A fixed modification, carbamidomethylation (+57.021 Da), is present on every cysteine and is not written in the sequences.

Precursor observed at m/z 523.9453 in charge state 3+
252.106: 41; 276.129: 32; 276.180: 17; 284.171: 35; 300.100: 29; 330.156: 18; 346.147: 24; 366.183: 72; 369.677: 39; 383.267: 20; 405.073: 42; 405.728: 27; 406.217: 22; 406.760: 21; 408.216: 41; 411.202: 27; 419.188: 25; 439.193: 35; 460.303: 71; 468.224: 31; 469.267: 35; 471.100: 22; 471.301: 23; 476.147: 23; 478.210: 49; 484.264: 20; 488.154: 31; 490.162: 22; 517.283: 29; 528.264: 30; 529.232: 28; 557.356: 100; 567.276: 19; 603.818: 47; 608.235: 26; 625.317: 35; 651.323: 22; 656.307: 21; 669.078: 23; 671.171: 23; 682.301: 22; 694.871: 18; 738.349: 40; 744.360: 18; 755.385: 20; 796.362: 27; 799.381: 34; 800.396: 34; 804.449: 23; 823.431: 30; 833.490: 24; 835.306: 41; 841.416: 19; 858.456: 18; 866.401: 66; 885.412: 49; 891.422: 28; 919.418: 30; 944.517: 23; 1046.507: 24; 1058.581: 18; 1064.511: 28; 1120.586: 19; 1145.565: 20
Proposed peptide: FINHPEFQPTVIK (prob. 0.90)
Modifications: none
Formula: C75H112N18O19
Intensity explained: 16%
Cleavages seen: 5 of 12
Labelled peaks:
252.106: 41 ?; 276.129: 32 ?; 276.180: 17 ?; 284.171: 35 ?; 300.100: 29 ?; 330.156: 18 ?; 346.147: 24 ?; 366.183: 72 ?; 369.677: 39 b6 2+; 383.267: 20 ?; 405.073: 42 ?; 405.728: 27 ?; 406.217: 22 ?; 406.760: 21 ?; 408.216: 41 ?; 411.202: 27 ?; 419.188: 25 ?; 439.193: 35 ?; 460.303: 71 y4; 468.224: 31 ?; 469.267: 35 ?; 471.100: 22 ?; 471.301: 23 ?; 476.147: 23 ?; 478.210: 49 ?; 484.264: 20 ?; 488.154: 31 ?; 490.162: 22 ?; 517.283: 29 ?; 528.264: 30 ?; 529.232: 28 ?; 557.356: 100 y5; 567.276: 19 ?; 603.818: 47 ?; 608.235: 26 ?; 625.317: 35 ?; 651.323: 22 ?; 656.307: 21 ?; 669.078: 23 ?; 671.171: 23 ?; 682.301: 22 ?; 694.871: 18 ?; 738.349: 40 b6; 744.360: 18 ?; 755.385: 20 ?; 796.362: 27 ?; 799.381: 34 ?; 800.396: 34 ?; 804.449: 23 ?; 823.431: 30 ?; 833.490: 24 ?; 835.306: 41 ?; 841.416: 19 ?; 858.456: 18 ?; 866.401: 66 ?; 885.412: 49 b7; 891.422: 28 ?; 919.418: 30 ?; 944.517: 23 ?; 1046.507: 24 ?; 1058.581: 18 y9; 1064.511: 28 ?; 1120.586: 19 ?; 1145.565: 20 ?

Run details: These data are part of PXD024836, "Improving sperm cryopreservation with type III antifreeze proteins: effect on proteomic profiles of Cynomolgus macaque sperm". The sample was digested using trypsin. Data were collected on timsTOF Pro.